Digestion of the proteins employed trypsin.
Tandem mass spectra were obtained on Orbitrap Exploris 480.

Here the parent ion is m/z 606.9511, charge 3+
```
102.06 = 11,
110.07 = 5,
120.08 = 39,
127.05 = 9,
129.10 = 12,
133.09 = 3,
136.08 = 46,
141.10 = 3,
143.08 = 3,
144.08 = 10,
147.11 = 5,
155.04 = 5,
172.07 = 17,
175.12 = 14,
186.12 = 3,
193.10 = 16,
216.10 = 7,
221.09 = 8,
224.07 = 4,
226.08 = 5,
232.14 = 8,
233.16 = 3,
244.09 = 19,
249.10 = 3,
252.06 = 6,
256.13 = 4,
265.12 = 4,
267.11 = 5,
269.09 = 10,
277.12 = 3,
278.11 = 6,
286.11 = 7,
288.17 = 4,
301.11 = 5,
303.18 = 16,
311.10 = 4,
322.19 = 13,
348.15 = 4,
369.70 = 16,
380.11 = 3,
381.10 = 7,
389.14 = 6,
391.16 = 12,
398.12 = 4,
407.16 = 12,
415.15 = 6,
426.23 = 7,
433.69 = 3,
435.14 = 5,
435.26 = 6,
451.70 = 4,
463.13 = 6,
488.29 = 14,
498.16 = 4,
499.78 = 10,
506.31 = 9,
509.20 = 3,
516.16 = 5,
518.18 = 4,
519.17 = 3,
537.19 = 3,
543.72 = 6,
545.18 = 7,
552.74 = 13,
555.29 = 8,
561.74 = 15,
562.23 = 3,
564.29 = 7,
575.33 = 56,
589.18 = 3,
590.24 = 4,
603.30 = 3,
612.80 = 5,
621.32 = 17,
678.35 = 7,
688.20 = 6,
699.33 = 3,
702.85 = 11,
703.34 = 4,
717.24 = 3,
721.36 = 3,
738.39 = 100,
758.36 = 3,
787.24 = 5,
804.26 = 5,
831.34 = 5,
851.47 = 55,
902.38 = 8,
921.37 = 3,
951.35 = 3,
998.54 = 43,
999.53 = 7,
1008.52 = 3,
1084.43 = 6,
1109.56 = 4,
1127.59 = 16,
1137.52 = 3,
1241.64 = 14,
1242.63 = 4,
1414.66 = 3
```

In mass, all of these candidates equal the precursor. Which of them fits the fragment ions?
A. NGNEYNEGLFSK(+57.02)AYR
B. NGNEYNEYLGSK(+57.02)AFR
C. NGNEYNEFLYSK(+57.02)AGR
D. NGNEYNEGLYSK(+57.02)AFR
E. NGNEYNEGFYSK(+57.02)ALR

Which one? C, NGNEYNEFLYSK(+57.02)AGR. Matching the b and y ions to the spectrum gives 11 for A, 12 for B, 20 for C, 12 for D and 11 for E.

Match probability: 90%
Annotation:
ion	m/z
E immonium	102.06
F immonium	120.08
Y immonium	136.08
a2	144.08
b2-NH3	155.04
b2	172.07
y1	175.12
int. NE-CO	216.10
int. NE-H2O	226.08
y2	232.14
int. NE	244.09
b3-NH3	269.09
int. EF	277.12
int. YN	278.11
b3	286.11
y5^2+	288.17
int. GNE	301.11
y3	303.18
y6^2+	369.70
int. NEY-H2O	389.14
int. NEF	391.16
int. NEY	407.16
b4	415.15
y7^2+	426.23
y4	488.29
y8^2+	499.78
y9-H2O^2+	555.29
y9^2+	564.29
y5	575.33
y10-NH3^2+	612.80
y10^2+	621.32
y11^2+	702.85
y6-NH3	721.36
y6	738.39
y12-H2O^2+	758.36
y7	851.47
b8-NH3	951.35
y8	998.54
y9-H2O	1109.56
y9	1127.59
y10	1241.64